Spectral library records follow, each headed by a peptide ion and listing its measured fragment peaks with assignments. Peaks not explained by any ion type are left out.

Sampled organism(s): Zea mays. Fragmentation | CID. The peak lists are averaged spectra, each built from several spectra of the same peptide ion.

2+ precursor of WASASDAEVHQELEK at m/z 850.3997
258.118 (182) <b2+>,
327.142 (139) <b3-H2O+>,
389.231 (240) <y3+>,
618.251 (278) <b6+>,
646.336 (344) <y5+>,
713.319 (111) <y13-NH3++>,
713.826 (163) <y13-NH3++ isotope>,
721.830 (1000) <y13++>,
757.349 (331) <y14++>,
783.391 (462) <y6+>,
841.386 (425) <precursor-H2O++>,
841.879 (524) <precursor-NH3++>,
882.459 (327) <y7+>,
883.475 (213) <y7+ isotope>,
1011.488 (255) <y8+>,
1082.537 (203) <y9+>,
1197.561 (143) <y10+>,
1198.558 (151) <y10+ isotope>,
1284.595 (342) <y11+>,
1442.662 (347) <y13+>
Assignment confidence: very strong